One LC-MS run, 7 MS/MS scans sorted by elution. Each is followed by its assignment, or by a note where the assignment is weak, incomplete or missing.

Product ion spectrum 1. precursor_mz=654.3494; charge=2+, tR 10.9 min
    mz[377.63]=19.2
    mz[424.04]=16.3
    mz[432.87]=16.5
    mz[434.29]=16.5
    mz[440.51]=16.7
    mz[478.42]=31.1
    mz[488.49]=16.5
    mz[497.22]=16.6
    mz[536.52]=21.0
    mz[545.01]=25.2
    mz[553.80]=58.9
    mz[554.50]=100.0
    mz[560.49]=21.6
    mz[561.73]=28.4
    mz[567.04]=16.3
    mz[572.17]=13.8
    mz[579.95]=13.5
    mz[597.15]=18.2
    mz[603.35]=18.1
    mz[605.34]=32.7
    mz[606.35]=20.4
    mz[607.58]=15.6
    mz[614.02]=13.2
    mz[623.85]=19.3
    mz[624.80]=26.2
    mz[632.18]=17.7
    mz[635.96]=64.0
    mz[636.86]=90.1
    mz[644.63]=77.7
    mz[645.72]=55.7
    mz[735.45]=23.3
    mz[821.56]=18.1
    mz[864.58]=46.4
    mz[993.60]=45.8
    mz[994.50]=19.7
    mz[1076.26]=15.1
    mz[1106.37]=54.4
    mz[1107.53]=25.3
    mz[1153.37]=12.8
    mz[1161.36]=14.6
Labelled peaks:
478.42 → y4
735.45 → y6
864.58 → y7
432.87 → y7^2
993.60 → y8
1106.37 → y9
553.80 → y9^2
603.35 → y10^2
567.04 → b10^2
644.63 → parent-H2O^2
994.50 → y8 iso1
1107.53 → y9 iso1
Call: TVLEEEKTTTR at M+1 - almost certain, 99%
Bonds covered: 7 of 10 | Species: Eubacterium maltosivorans

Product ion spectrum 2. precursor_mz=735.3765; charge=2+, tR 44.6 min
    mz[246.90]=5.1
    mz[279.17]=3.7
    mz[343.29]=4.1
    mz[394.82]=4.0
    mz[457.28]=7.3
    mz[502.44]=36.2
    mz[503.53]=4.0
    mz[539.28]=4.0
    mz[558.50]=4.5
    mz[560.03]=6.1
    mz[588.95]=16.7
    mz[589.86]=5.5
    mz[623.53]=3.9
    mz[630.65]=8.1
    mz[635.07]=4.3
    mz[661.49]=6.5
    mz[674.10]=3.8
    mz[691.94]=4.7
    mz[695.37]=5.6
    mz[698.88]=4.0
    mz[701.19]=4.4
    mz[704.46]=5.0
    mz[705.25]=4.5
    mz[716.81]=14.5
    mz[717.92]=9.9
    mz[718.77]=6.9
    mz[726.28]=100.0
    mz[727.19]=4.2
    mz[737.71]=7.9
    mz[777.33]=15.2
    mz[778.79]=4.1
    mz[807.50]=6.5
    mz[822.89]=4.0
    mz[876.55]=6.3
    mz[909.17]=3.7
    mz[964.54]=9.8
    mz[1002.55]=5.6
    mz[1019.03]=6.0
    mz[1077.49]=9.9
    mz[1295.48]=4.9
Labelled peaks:
502.44 → y4
630.65 → y5
777.33 → y6
876.55 → y7
1077.49 → y9
539.28 → y9^2
588.95 → y10^2
726.28 → parent-H2O^2
503.53 → y4 iso1
Call: EYVNSVFKPTER at M+1 - almost certain, 99%
Bonds covered: 6 of 11 | Species: Eubacterium maltosivorans

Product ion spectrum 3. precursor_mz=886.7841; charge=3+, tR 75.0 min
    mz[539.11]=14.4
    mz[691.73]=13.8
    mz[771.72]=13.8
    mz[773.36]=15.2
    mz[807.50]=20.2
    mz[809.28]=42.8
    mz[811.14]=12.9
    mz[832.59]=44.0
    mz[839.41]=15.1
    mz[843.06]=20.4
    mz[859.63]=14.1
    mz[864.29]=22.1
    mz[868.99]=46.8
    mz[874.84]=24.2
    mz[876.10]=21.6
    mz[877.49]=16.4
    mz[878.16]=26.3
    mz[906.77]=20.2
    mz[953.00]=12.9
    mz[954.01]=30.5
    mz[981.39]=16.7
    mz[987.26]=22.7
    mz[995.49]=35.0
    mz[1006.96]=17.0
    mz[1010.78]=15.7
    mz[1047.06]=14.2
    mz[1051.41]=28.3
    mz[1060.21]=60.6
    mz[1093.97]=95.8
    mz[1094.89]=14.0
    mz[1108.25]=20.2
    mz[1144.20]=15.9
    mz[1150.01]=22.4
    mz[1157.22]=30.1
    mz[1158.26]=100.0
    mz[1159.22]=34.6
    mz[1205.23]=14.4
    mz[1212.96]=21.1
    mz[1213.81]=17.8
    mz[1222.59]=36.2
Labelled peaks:
539.11 → y5
995.49 → y9
771.72 → y14^2
906.77 → y17^2
1006.96 → y19^2
1093.97 → y20^2
954.01 → b17^2
1010.78 → b18^2
1060.21 → b19^2
1158.26 → b21^2
Call: SQQKC(pam)EAAQAAGRFDDEIVPVPVK at M+1 - about even, 45%; else SQQKC(pam)EAAQ(deam)AAGRFDDEIVPVPVK - less likely, 35%; else SQQ(deam)KC(pam)EAAQAAGRFDDEIVPVPVK - less likely, 5%
Species: Eubacterium maltosivorans

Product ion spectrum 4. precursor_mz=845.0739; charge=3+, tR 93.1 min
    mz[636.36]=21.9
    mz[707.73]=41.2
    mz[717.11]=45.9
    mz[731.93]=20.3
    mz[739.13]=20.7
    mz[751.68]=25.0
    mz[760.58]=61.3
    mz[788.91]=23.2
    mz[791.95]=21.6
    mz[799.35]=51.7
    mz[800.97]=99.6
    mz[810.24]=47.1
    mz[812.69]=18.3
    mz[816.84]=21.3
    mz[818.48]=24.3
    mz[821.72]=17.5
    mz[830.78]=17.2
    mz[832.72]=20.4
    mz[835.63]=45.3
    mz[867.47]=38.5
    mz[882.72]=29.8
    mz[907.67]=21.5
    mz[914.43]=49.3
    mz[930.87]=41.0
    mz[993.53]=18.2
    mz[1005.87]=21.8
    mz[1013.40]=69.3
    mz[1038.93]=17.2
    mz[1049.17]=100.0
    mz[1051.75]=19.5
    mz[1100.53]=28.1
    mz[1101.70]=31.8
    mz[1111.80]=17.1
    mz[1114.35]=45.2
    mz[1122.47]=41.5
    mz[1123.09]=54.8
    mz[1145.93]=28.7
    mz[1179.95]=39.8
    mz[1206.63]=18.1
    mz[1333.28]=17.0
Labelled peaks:
636.36 → y5
799.35 → y6
914.43 → y7
1100.53 → y9
882.72 → y16^2
1145.93 → y21^2
717.11 → b14^2
760.58 → b15^2
810.24 → b16^2
867.47 → b17^2
1049.17 → b20^2
1122.47 → b21^2
1179.95 → b22^2
1051.75 → y19-H2O^2
707.73 → y19^3 or b14-H2O^2
1013.40 → y8 or b19^2
Call: NQAVLDKSFEGSGVSVDYEAFNR at M+1 - highly likely, 95%
Bonds covered: 10 of 22 | Species: Eubacterium maltosivorans

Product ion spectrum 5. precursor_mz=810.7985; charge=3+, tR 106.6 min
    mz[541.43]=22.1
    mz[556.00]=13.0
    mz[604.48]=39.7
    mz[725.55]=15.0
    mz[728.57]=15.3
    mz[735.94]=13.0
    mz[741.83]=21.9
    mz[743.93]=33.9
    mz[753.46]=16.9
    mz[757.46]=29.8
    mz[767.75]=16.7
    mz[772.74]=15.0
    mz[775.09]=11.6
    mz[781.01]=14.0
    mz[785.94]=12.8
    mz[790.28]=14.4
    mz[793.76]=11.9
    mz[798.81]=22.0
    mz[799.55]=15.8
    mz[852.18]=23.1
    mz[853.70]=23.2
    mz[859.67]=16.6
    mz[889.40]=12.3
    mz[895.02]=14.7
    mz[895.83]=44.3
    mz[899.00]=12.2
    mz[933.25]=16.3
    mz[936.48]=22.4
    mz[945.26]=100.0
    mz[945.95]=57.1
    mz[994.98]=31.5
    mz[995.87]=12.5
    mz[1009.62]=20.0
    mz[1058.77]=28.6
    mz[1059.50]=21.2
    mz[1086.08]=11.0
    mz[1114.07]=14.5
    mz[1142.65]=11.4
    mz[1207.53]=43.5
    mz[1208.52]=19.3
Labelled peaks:
1207.53 → y12
604.48 → y12^2
790.28 → y16^2
945.26 → y19^2
994.98 → y20^2
1058.77 → y21^2
743.93 → y22^3
541.43 → b5
785.94 → b15^2
899.00 → b17^2
1114.07 → b22^2
1208.52 → y12 iso1
Call: SLIKVPLVGTTIPHLVQGEDGAGK at M+1 - highly likely, 90%
Bonds covered: 9 of 23 | Species: Eubacterium maltosivorans

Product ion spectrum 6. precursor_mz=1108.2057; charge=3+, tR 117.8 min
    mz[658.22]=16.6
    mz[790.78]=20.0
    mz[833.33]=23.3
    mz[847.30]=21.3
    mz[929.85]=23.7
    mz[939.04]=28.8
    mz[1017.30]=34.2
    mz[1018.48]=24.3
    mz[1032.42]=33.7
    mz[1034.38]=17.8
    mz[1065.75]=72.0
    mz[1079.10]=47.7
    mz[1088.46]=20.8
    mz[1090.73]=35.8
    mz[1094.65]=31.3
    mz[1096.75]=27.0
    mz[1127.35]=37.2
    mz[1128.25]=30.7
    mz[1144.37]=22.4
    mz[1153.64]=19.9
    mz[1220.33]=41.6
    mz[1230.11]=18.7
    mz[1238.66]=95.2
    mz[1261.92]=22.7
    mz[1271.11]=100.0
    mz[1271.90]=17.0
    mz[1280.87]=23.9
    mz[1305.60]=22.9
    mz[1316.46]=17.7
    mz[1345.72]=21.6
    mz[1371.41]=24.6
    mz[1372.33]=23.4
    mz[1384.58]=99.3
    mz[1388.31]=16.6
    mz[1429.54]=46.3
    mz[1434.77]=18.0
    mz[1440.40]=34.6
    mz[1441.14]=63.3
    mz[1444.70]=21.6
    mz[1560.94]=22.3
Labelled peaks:
847.30 → y7
1305.60 → y11
939.04 → y16^2
1096.75 → y20^2
1384.58 → y25^2
1441.14 → y26^2
1345.72 → b13
1238.66 → b23^2
929.85 → y16-H2O^2
1429.54 → b14-NH3
1444.70 → b27-H2O^2
1017.30 → y9 or b9
1144.37 → b21-H2O^2 or y21-H2O^2
1153.64 → y21^2 or b21^2
Call: MPNVIN(deam)IPHLGASTPESEENC(pam)AVMAVEELR - more likely than not, 75%; else MPNVINIPHLGASTPESEENC(pam)AVMAVEELR at M+1 - less likely, 5%; else MPN(deam)VINIPHLGASTPESEENC(pam)AVMAVEELR - less likely, 5%
Species: Eubacterium maltosivorans

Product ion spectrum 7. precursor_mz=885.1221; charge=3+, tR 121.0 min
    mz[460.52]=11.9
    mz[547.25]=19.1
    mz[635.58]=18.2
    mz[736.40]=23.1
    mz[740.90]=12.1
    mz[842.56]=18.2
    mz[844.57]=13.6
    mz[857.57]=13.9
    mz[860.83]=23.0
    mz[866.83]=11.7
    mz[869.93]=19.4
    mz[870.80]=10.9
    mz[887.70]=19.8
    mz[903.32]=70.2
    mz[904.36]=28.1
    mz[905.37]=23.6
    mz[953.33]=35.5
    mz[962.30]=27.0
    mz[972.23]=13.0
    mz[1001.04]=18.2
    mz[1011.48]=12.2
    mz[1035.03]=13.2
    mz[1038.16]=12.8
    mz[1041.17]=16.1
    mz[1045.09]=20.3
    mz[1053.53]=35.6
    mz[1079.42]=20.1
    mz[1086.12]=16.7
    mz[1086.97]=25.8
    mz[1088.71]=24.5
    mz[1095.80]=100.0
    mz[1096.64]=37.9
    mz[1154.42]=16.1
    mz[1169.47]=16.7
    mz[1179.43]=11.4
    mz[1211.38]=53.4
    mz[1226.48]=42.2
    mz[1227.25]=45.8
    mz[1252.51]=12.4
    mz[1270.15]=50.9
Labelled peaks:
547.25 → y5
869.93 → y16^2
962.30 → y18^2
1011.48 → y19^2
1095.80 → y21^2
1169.47 → y22^2
1226.48 → y23^2
1270.15 → y24^2
635.58 → b12^2
736.40 → b14^2
903.32 → b17^2
953.33 → b18^2
1053.53 → b20^2
1211.38 → b23^2
1038.16 → y20-H2O^2
1001.04 → b19-H2O^2
Call: ISDFPAVLAINKAMM(ox)EGTLSSLDGR at M+1 - highly likely, 85%; else ISDFPAVLAINKAM(ox)MEGTLSSLDGR at M+1 - less likely, 10%
Bonds covered: 13 of 24 | Species: Eubacterium maltosivorans

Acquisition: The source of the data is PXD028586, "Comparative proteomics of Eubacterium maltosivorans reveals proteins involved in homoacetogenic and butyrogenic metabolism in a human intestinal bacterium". Sample species: Eubacterium maltosivorans. Eubacterium maltosivorans, a human intestinal acetogen, was grown on lactate plus acetate, on H2/CO2, or on glucose to find proteins involved in lactate use and in the Wood-Ljungdahl pathway. Cell proteomes from each growth condition (three biological replicates each) were compared. Cells harvested at late exponential phase; in-stage-tip preparation with DTT reduction, acrylamide alkylation, on-tip trypsin digestion on C18 membranes; nanoLC-MS/MS on an LTQ-Orbitrap XL. The sample: material: cells; time: late exponential phase. Cleaved with trypsin. The spectra were recorded with CID fragmentation. The fragment scans are low resolution (about ±0.5 m/z).